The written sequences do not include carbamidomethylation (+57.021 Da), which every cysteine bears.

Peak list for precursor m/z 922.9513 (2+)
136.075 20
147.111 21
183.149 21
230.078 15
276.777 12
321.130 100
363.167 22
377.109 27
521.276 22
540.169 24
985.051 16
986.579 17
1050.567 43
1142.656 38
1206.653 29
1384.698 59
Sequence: GDGM[+15.9949]YVGVTPALFINM[+15.9949]K
Assignment confidence: 0.90
Also possible: n/a
Mods: oxidation on M4 and oxidation on M16; Chemical formula: C82H129N19O25S2; Precursor error: +1.7 ppm; Backbone bonds with an ion: 7 of 16; Protein: Outer membrane protein beta-barrel domain-containing protein (SAMN05444388_101417, O30488); Residues: 133-149; Organism: Flavobacterium johnsoniae
Matched peaks: 136.075 -> immonium Y, 147.111 -> y1, 230.078 -> b3, 377.109 -> b4, 521.276 -> y4, 540.169 -> b5, 1050.567 -> y9, 1142.656 -> y11-CH4SO, 1206.653 -> y11

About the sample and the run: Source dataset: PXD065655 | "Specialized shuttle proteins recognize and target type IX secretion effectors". The sample is from Flavobacterium johnsoniae. The protein sample was treated with trypsin for digestion. Source instrument: Q Exactive Plus. Fragment peaks have been charge-reduced to 1+ wherever their charge could be determined.